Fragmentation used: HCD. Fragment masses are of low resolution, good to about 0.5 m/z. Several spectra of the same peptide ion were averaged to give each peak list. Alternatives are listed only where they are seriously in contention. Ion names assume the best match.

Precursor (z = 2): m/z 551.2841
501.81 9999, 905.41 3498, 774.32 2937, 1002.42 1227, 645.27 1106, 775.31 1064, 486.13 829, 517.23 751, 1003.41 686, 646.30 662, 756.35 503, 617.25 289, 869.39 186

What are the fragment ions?
y5 at 517.23; y6 +Q at 645.27; y7 +E at 774.32; y8 +M at 905.41; y9 +P at 1002.42; y9^2 at 501.81; y7-18 at 756.35; y7 M+1 at 775.31; y9 M+1 at 1003.41

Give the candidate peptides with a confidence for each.
1. VPMEQIDAAK (prob. 99%)

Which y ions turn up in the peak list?
y5, y6, y7, y8 and y9.

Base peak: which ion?
At m/z 501.81: y9^2, corresponding to the last 9 residues (PMEQIDAAK), charge 2+.

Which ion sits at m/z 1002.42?
Ion y9 is the peak at m/z 1002.42: the last 9 residues (PMEQIDAAK), charge 1+.